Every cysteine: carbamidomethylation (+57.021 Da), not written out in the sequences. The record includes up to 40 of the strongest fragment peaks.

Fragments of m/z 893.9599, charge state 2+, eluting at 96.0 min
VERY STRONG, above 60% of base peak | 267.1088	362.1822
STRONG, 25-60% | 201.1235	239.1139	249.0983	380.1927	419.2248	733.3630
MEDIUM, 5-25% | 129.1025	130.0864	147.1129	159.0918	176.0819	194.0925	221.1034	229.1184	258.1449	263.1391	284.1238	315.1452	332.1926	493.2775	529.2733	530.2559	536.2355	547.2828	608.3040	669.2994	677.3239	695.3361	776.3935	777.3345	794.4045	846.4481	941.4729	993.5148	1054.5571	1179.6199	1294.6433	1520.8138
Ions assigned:
* 129.1025 = y1-H2O
* 130.0864 = y1-NH3
* 147.1129 = y1
* 159.0918 = W immonium
* 201.1235 = internal-LD-CO
* 229.1184 = internal-LD
* 239.1139 = a2
* 249.0983 = b2-H2O
* 258.1449 = y2-NH3
* 267.1088 = b2
* 315.1452 = internal-WQ
* 332.1926 = y3
* 362.1822 = b3-H2O
* 380.1927 = b3
* 419.2248 = y4
* 493.2775 = b4
* 529.2733 = y5-H2O
* 530.2559 = y5-NH3
* 547.2828 = y5
* 608.3040 = b5
* 677.3239 = b6-H2O
* 695.3361 = b6
* 733.3630 = y6
* 776.3935 = b7-H2O
* 794.4045 = b7
* 846.4481 = y7
* 941.4729 = b8
* 993.5148 = y8
* 1054.5571 = b9
* 1179.6199 = y10
* 1294.6433 = y11
* 1520.8138 = y13
Candidate peptides:
#1 HELLDSVFLWQSGQK, probability 99%
Modifications: none | Calculated mass: 1785.9050 Da | Intensity explained: 86% | Cleavages seen: 12 of 14 | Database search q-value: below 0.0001 | Residues the ladder does not order: H1-E2, G13-Q14

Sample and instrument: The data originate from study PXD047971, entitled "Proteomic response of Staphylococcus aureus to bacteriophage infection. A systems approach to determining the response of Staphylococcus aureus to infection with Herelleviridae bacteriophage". This one is from Staphylococcus aureus. Recorded for this sample: strain: SA191REV (sequence type 239); material: cells; medium: LB. The sample was digested using trypsin. Spectrometer: Q Exactive HF.